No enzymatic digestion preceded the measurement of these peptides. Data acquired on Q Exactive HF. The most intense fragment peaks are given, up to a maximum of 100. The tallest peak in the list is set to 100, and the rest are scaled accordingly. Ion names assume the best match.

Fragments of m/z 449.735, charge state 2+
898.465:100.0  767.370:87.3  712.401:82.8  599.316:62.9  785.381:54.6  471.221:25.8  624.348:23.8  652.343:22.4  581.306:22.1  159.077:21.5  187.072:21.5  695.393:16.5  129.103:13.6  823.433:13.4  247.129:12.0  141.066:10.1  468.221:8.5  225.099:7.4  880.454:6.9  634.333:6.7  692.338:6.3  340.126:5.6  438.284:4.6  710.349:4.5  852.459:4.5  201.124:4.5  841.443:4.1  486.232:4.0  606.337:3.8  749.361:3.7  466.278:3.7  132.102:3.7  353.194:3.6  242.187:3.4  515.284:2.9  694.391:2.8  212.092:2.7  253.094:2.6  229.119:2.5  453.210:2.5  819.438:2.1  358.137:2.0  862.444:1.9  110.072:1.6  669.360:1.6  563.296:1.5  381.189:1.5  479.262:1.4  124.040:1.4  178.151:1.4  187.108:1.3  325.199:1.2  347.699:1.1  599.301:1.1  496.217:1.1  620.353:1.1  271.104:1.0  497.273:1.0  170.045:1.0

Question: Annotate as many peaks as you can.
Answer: y1 +L at 132.102; y2 +D at 247.129; y4 +SH at 471.221; y5 +K at 599.316; y6 +I at 712.401; y7 +E at 841.443; b2 +GE at 187.072; b5 +IKS at 515.284; b6 +H at 652.343; b7 +D at 767.370; y2-H2O at 229.119; y4-H2O at 453.210; y5-H2O at 581.306; y6-H2O at 694.391; y6-H2O^2 at 347.699; y7-H2O at 823.433; b5-H2O at 497.273; b6-H2O at 634.333; b7-H2O at 749.361; a2 at 159.077; a6 at 624.348; p at 898.465; internal SH at 225.099; internal IK at 242.187; internal HD at 253.094; internal SHD at 340.126; internal KSH at 353.194; internal IKSH at 466.278; internal KSHD at 468.221; imm. H at 110.072

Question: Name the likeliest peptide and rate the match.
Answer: GEIKSHDL (prob. 99%)

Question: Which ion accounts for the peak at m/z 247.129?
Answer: m/z 247.129 = y2; the last 2 residues (DL), charge 1+.

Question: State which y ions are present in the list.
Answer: y1, y2, y4, y5, y6 and y7.

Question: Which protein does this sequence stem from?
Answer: E3 ubiquitin-protein ligase Itchy homolog (ITCH, Q96J02), residues 713 to 720.

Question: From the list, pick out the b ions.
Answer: b2, b5, b6 and b7.